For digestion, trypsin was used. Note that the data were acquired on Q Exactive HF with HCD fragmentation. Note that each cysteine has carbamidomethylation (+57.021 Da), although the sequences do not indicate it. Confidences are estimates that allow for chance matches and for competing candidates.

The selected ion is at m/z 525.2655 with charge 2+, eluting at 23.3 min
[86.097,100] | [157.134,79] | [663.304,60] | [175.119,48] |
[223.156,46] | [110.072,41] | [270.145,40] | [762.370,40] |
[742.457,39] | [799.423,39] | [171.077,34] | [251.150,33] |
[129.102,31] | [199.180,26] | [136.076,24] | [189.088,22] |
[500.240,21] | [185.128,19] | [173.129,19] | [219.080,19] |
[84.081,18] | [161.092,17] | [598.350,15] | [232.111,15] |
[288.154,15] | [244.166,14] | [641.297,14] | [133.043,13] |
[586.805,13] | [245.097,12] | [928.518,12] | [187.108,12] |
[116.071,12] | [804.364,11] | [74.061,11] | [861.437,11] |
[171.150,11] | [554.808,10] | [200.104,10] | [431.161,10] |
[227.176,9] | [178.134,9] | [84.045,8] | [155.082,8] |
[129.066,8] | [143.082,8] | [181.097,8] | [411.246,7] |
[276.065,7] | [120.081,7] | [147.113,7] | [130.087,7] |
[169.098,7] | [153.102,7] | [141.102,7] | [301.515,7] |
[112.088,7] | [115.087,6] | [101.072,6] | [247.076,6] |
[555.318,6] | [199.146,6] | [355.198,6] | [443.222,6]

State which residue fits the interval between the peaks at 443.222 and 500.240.
The distance between the peaks is 57.018, which fits the residue mass of glycine (G), 57.021.

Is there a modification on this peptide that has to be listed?
None.

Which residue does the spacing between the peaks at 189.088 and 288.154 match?
gap=99.066; residue=valine (V); residue mass=99.068

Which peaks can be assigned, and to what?
* 74.06 = a1
* 110.07 = imm. H
* 112.09 = imm. R-NH3
* 136.08 = imm. Y
* 161.09 = a2
* 171.08 = b2-H2O
* 175.12 = y1
* 189.09 = b2
* 270.15 = b3-H2O
* 288.15 = b3
* 443.22 = y3
* 500.24 = y4
* 663.30 = y5
* 762.37 = y6
* 861.44 = y7

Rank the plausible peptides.
1) TSVVYGHMR - firm, 99%

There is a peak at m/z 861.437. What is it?
That's y7 at m/z 861.437, in other words the last 7 residues (VVYGHMR), charge 1+.

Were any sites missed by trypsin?
No.

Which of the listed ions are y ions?
y1, y3, y4, y5, y6 and y7.